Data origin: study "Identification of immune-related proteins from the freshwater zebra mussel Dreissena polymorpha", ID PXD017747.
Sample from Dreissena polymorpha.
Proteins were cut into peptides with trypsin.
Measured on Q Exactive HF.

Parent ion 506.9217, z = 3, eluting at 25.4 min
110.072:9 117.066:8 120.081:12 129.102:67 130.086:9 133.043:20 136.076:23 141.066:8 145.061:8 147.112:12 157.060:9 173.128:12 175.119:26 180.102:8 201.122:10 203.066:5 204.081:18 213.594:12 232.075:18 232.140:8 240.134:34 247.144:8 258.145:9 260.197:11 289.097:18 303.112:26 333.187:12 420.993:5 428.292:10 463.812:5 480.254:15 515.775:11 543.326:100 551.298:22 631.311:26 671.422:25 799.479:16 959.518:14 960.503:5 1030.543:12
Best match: GSLC(cam)AAC(cam)QKPITGR
Assignment confidence: firm, 99%
Monoisotopic mass: 1517.7443 Da
Mass error: -0.7 ppm
Share of listed intensity explained: 68%
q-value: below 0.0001
Source protein: LIM zinc-binding domain-containing protein (DPMN_008445, A0A9D4MW54)
Location: 584-597
Organism: Dreissena polymorpha
Measured neutral mass: 1517.743 Da
Annotated peaks: 117.07 [a2] | 133.04 [imm(C(cam))] | 145.06 [b2] | 173.13 [internal SL-CO] | 175.12 [y1] | 201.12 [internal SL] | 204.08 [internal C(cam)A-CO] | 232.08 [internal C(cam)A] | 232.14 [y2] | 240.13 [b3-H2O] | 258.15 [b3] | 289.10 [internal C(cam)Q] | 303.11 [internal C(cam)AA] | 333.19 [y3] | 480.25 [y8^2+] | 515.78 [y9^2+] | 543.33 [y5] | 551.30 [y10^2+] | 631.31 [y11^2+] | 671.42 [y6] | 799.48 [y7] | 959.52 [y8] | 1030.54 [y9]